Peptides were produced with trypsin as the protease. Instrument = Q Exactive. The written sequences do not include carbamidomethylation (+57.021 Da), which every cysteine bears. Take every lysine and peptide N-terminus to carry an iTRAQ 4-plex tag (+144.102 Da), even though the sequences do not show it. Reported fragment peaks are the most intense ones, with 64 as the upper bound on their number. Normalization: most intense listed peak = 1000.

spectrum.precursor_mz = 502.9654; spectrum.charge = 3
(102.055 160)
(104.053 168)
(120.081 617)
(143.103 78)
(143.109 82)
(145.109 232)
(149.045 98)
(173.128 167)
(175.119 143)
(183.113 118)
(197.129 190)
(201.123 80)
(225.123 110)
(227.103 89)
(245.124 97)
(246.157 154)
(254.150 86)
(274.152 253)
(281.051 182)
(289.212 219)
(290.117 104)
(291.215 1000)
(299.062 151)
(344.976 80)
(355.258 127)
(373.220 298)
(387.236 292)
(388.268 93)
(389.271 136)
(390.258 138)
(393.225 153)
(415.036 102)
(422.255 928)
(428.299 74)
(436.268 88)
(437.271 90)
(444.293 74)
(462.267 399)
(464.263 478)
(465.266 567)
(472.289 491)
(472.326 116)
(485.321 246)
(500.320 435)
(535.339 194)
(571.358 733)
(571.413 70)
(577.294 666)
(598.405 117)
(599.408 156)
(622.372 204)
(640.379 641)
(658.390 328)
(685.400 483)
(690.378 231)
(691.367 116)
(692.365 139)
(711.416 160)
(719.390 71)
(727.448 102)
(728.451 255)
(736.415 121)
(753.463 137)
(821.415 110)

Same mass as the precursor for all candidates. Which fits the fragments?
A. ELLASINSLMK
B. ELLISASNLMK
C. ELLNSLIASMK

Best fit: A

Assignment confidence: very high
What each peak is:
y1: 291.22
y2: 422.26
y3: 535.34
y4: 622.37
y5: 736.42
b1: 274.15
b2: 387.24
b3: 500.32
b4: 571.36
b5: 658.39
y5-NH3: 719.39
b5-H2O: 640.38
b6-H2O: 753.46
a1: 246.16
a3: 472.33
imm. E: 102.06
imm. M: 104.05
whole tag: 145.11